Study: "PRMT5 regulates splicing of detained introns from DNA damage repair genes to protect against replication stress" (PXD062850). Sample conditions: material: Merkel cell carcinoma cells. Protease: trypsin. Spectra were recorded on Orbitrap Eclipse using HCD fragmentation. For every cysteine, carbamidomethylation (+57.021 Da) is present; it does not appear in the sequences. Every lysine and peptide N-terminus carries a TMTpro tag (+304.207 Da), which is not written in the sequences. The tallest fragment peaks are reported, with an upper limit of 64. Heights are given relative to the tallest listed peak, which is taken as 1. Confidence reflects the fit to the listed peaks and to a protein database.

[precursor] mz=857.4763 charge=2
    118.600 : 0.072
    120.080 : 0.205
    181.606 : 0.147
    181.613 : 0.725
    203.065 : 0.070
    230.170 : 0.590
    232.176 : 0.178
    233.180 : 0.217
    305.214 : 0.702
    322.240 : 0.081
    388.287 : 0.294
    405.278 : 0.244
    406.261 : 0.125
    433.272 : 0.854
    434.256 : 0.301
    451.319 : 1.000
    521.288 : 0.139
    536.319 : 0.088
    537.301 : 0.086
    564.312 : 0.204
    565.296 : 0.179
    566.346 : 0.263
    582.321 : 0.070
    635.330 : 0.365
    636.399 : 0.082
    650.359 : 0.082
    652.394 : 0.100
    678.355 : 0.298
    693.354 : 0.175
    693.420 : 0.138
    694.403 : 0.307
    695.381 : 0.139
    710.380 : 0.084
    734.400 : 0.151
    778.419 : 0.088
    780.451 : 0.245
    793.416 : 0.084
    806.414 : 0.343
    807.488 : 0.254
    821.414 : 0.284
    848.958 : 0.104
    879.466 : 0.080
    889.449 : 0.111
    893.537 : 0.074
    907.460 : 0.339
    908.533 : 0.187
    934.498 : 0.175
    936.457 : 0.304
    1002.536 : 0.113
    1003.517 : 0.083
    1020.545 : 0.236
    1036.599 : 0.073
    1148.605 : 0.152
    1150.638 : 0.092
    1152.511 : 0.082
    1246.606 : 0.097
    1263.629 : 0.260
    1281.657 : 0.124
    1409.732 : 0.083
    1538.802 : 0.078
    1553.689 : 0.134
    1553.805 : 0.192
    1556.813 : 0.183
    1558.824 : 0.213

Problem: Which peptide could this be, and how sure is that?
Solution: QMNQTLQDK [99%]

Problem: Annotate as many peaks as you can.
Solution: {"tag ion": 305.214, "a1": 405.278, "b1": 433.272, "y1": 451.319, "a2": 536.319, "b2": 564.312, "y2": 566.346, "a3": 650.359, "b3": 678.355, "y3": 694.403, "a4": 778.419, "b4": 806.414, "y4": 807.488, "prec-NH3++": 848.958, "a5": 879.466, "b5-H2O": 889.449, "b5": 907.460, "y5": 908.533, "b6-H2O": 1002.536, "b6-NH3": 1003.517, "b6": 1020.545, "y6": 1036.599, "b7": 1148.605, "y7": 1150.638, "b8-NH3": 1246.606, "b8": 1263.629}

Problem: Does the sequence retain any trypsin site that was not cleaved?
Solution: None were missed.

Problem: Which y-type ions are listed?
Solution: y1, y2, y3, y4, y5, y6 and y7.

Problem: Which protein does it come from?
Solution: Golgin subfamily B member 1 (GOLGB1, Q14789), residues 1096 to 1104.

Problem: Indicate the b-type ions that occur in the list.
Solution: b1, b2, b3, b4, b5, b6, b7 and b8.